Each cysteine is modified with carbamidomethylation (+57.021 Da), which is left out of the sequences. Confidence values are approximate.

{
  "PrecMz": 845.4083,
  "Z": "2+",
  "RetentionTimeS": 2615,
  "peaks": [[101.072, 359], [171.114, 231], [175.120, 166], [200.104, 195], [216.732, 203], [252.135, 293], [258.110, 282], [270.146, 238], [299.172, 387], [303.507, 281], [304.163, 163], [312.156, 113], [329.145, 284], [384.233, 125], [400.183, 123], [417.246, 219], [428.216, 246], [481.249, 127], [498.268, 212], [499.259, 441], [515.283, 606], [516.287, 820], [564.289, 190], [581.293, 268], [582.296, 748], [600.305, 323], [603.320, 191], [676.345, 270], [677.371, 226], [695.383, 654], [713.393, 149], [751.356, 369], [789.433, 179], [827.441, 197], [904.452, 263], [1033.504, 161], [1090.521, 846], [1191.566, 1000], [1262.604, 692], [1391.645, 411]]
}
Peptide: VAQEATGEDLCVIER
Conf.: 99%
Modified residues: only the fixed ones | Elemental formula: C69H116N20O27S | Calculated monoisotopic mass: 1688.8039 Da | Protein: Translation initiation factor IF-3 (infC, A0ABT6TK21) | Residues: 134-148
Assignments:
* 101.072 = immonium Q
* 171.114 = b2
* 175.120 = y1
* 200.104 = int AQ
* 258.110 = int QE
* 299.172 = b3
* 304.163 = y2
* 329.145 = int AQE
* 400.183 = int AQEA
* 417.246 = y3
* 428.216 = b4
* 481.249 = b5-H2O
* 499.259 = b5
* 582.296 = b6-H2O
* 600.305 = b6
* 676.345 = y5
* 751.356 = y13-H2O 2+
* 789.433 = y6
* 904.452 = y7
* 1033.504 = y8
* 1090.521 = y9
* 1191.566 = y10
* 1262.604 = y11
* 1391.645 = y12

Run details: Sample from Cohnella sp. Sample conditions: strain: 56 VKM B-36720; genome: JAZDQE000000000; material: culture supernatant (secretome); extract: in-gel tryptic digest. Enzyme used for proteolysis: trypsin. Which instrument and fragmentation? Q Exactive HF and HCD.